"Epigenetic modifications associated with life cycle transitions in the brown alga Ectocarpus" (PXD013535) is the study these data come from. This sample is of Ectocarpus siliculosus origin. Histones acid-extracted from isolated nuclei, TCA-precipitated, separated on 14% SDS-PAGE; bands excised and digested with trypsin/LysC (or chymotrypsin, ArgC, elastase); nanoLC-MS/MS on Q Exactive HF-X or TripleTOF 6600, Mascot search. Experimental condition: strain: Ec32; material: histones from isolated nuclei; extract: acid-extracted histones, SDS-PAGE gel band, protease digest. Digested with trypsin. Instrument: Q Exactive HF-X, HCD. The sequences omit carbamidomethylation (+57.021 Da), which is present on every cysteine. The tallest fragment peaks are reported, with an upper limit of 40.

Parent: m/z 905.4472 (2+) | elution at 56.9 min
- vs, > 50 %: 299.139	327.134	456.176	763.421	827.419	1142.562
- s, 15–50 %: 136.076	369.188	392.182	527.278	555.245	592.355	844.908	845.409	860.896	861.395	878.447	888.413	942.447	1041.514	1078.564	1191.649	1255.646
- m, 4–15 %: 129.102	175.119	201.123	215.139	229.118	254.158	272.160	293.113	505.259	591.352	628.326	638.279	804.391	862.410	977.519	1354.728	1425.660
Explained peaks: y1+ 175.119; y7+ 827.419; y8+ 942.447; y9+ 1041.514; y10+ 1142.562; y11+ 1255.646; y11++ 628.326; b2+ 327.134; b3+ 456.176; b4+ 555.245; y7-CH4SO+ 763.421; y8-CH4SO+ 878.447; y9-CH4SO+ 977.519; y10-CH4SO+ 1078.564; y11-CH4SO+ 1191.649; a2+ 299.139; internal TV 201.123; internal IT 215.139; internal EV 229.118; internal YE 293.113; internal YEV 392.182; imm Y 136.076
Top hit: YYEVITVDPSHM[Oxidation]AIR, 99%
Modifications: oxidation on M12 | Formula: C81H124N20O25S | Mass error: +1.7 ppm | Explained intensity: 74% | Backbone bonds with an ion: 8 of 14 | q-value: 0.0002 | Protein: Ribosomal protein L15 (Esi_0005_0174, D8LNT0) | Position in protein: 129-143 | Protein's organism: Ectocarpus siliculosus | Order taken from the database: P9-I14